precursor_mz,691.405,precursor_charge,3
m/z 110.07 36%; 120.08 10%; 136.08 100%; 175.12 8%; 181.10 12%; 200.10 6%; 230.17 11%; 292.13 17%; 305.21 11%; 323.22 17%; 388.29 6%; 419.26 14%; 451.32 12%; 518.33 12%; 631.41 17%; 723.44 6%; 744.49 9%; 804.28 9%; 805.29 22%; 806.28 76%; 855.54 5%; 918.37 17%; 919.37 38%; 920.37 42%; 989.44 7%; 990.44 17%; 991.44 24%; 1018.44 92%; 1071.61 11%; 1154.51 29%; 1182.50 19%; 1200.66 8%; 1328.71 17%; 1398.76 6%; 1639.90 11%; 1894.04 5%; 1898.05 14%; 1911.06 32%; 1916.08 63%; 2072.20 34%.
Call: (+304.21)-NVLIQESETFRK(+304.21) (good, 90%)
Mods: a TMTpro tag on the N-terminus and a TMTpro tag on K12; Share of listed intensity explained: 18%; Cleavages seen: 8 of 11; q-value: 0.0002; From protein: PTPRF interacting protein alpha 2 (Ppfia2, A0A8I6AM56); Species: Rattus norvegicus; Observed mass: 2071.193 Da; Order taken from the database: S7-E8, T9-R11
Annotation: 120.08 [F immonium], 305.21 [intact tag], 419.26 [b1], 451.32 [y1], 518.33 [b2], 631.41 [b3], 744.49 [b4], 855.54 [y4], 1071.61 [y6], 1200.66 [y7], 1328.71 [y8], 2072.20 [p]

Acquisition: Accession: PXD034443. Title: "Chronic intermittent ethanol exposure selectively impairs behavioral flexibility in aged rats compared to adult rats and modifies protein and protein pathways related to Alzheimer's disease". Taxonomy: Rattus norvegicus. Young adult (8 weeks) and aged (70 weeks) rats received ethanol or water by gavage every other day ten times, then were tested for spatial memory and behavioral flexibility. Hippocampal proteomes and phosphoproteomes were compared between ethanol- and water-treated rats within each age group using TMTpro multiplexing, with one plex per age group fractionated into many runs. Conditions of this sample: material: hippocampus; time: young adult (8 weeks old at start); tmt mix: ethanol gavage and water gavage rats; fraction: 7. Digestion protease: trypsin. Run on Q Exactive HF.